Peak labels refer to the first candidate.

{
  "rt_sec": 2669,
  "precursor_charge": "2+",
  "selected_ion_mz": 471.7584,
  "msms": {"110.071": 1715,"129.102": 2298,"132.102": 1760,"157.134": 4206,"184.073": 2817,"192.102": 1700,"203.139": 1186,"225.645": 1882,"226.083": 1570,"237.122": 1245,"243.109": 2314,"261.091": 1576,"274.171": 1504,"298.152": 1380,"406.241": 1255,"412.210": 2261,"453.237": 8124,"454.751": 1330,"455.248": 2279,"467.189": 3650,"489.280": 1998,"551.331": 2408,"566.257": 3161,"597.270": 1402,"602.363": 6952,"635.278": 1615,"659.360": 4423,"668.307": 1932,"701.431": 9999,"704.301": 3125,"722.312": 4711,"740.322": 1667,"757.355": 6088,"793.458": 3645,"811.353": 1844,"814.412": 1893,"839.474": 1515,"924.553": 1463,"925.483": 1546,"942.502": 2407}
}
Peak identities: [(814.412, "y7"), (551.331, "b5"), (793.458, "b7"), (261.091, "y2-H2O"), (942.502, "p"), (110.071, "imm. H")]
Best hit: KALTHLEM (good)
Modifications: none; Calculated monoisotopic mass: 941.5004 Da; Mass error: +1.9 ppm; Backbone bonds with an ion: 3 of 7; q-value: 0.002; Order not fixed by the main ion series: A2-H5, L6-E7

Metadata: The sample comes from Homo sapiens. Sample details: material: primary tumor tissue (colon); clinical group: colorectal adenocarcinoma; extract: HLA class I peptides (W6/32 immunoprecipitation). Was there a digestion step? No, the peptides were measured without protease treatment. The mass spectrometer was Orbitrap Ascend.